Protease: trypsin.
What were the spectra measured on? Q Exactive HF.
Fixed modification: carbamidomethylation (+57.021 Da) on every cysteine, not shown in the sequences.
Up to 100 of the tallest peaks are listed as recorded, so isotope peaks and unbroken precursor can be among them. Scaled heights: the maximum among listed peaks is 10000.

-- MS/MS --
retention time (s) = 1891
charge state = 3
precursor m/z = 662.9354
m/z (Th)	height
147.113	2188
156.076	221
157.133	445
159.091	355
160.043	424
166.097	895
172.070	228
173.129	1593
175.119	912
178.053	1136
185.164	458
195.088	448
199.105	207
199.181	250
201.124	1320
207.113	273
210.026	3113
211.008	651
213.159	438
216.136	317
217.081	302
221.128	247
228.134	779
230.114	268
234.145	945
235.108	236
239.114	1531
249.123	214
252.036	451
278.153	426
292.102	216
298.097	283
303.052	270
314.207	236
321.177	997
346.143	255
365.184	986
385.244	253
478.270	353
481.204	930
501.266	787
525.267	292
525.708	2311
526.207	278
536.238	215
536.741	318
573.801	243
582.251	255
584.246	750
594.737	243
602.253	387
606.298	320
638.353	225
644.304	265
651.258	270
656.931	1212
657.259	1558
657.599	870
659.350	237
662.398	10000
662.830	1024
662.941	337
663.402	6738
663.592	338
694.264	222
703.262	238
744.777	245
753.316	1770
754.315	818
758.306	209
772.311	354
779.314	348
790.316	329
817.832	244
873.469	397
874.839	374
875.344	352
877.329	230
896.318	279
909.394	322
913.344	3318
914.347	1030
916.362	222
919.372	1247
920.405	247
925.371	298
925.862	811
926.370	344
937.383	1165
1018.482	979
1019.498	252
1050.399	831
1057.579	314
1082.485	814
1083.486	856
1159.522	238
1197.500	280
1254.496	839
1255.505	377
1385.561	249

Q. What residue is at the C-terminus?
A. K, lysine.

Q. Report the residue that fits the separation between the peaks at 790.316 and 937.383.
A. Observed 147.067, residue mass 147.068, matched to phenylalanine (F).

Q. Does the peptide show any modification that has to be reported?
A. Nope.

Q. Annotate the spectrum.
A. 147.113: y1+ +K; 234.145: y2+ +S; 321.177: y3+ +S; 481.204: y4+ +C; 582.251: y5+ +T; 753.316: y7+ +GN; 913.344: y8+ +C; 1050.399: y9+ +H; 525.708: y9++; 1254.496: y11+ +GF; 1385.561: y12+ +M; 874.839: y15++ +DTF; 925.371: y16++ +T; 239.114: b2+ +HT; 602.253: b5+ +DTF; 790.316: b7+ +MG; 937.383: b8+ +F; 703.262: b12++; 877.329: b15++ +TCS; 216.136: y2-H2O+; 896.318: y8-NH3+; 758.306: y13-NH3++; 916.362: y16-H2O++; 584.246: b5-H2O+; 772.311: b7-H2O+; 919.372: b8-H2O+; 694.264: b12-H2O++; 744.777: b13-H2O++; 909.394: a8+; 656.931: prec-H2O+++; 172.070: GN internal; 217.081: TD internal; 221.128: TF-CO internal; 249.123: TF internal; 298.097: HC internal; 526.207: y9++ isotope; 657.259: prec-H2O+++ isotope; 657.599: prec-H2O+++ 2nd isotope; 754.315: y7+ isotope; 875.344: y15++ isotope; 914.347: y8+ isotope; 1255.505: y11+ isotope

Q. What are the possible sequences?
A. HTDTFMGFHCGNTCSSK
Confidence in the match: 99%

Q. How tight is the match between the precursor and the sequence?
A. With a calculated m/z of 662.9346, the error comes to +1.3 ppm.